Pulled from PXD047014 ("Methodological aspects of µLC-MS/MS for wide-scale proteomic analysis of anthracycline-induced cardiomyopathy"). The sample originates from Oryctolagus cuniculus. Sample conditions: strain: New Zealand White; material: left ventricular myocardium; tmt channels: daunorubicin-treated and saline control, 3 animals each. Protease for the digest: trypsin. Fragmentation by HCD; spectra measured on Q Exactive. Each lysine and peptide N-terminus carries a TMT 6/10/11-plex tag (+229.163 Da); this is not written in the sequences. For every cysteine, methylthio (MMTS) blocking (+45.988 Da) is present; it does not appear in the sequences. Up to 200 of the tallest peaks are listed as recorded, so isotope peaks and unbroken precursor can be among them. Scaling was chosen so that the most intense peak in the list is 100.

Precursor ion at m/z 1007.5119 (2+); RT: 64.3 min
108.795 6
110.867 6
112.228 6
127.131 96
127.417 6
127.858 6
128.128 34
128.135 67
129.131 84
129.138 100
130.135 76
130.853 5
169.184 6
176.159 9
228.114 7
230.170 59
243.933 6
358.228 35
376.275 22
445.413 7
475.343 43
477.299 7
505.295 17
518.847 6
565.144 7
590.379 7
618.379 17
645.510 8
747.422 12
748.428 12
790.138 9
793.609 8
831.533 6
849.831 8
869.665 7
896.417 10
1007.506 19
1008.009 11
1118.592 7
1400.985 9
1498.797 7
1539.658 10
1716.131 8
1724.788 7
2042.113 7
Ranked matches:
1. QFLECAQNQSDVK | 99%
Mods: only the fixed ones | Formula: C80[13C]8H142N20[15N]2O27S2 | Theoretical neutral mass: 2013.0065 Da | Matched intensity: 80% | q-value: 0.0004 | Precursor neutral mass: 2013.009 Da | Stretches of unproven order: A6-D11
Explained peaks: reporter 127.131, reporter 128.128, reporter 128.135, reporter 129.131, reporter 129.138, reporter 130.135, tag ion 230.170, b1 358.228, y1 376.275, y2 475.343, a2 477.299, b2 505.295, b3 618.379, b4 747.422, b5 896.417, parent++ 1007.506, parent++ 13C 1008.009, y8 1118.592, b11 1539.658